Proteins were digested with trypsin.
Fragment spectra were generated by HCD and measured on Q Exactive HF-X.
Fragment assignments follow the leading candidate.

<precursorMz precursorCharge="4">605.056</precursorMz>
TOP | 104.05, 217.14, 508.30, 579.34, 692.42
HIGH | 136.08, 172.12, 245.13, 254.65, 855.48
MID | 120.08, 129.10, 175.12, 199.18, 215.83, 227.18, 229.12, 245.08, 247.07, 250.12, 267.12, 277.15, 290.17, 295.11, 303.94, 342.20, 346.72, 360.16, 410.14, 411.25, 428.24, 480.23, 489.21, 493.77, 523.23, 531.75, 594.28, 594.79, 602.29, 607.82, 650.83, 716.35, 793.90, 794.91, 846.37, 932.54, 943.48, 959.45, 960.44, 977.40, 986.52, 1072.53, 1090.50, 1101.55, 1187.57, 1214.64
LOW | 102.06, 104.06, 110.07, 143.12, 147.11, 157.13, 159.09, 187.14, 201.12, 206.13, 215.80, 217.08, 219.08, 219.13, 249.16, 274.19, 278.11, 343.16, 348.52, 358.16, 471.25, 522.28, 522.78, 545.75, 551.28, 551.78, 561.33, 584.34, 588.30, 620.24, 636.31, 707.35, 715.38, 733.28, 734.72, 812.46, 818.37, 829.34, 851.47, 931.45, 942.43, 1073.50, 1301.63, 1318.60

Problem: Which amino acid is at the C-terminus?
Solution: It is arginine (R).

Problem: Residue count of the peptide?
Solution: A total of 20 residues.

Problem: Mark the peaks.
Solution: y1 175.12, y2 274.19, y3 411.25, y3^2 206.13, y4 508.30, y4^2 254.65, y5 579.34, y5^2 290.17, y6 692.42, y6^2 346.72, y7 855.48, y7^2 428.24, y8 986.52, y8^2 493.77, y9 1101.55, y9^2 551.28, y10 1214.64, y10^2 607.82, b2 245.13, b3 360.16, b4 489.21, b5 620.24, b8 977.40, b9 1090.50, b9^2 545.75, b10^2 602.29, b12^2 716.35, b18^2 1072.53, b12-H2O^2 707.35, a2 217.14, int LL-CO 199.18, int LD-CO 201.12, int DE-CO 217.08, int DM-CO 219.08, int LL 227.18, int LD 229.12, int DE 245.08, int DM 247.07, int YL-CO 249.16, int MY-CO 267.12, int YL 277.15, int MY 295.11, int LLD 342.20, int DNL 343.16, int LDE 358.16, int DMY 410.14, int LDMY 523.23, immonium E 102.06, immonium M 104.05, immonium H 110.07, immonium Y 136.08, y9^2 isotope 551.78

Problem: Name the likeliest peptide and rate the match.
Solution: MLDEMKDNLLLDMYLAPHVR (99%)

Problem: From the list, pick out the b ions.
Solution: b2, b3, b4, b5, b8, b9, b10, b12 and b18.

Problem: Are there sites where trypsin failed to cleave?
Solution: The sequence shows 1: after K6.

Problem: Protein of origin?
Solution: COP9 signalosome complex subunit 1 (Gps1, Q99LD4), residues 324 to 343.

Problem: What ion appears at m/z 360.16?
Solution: At m/z 360.16 the ion is b3, which denotes the first 3 residues (MLD), charge 1+.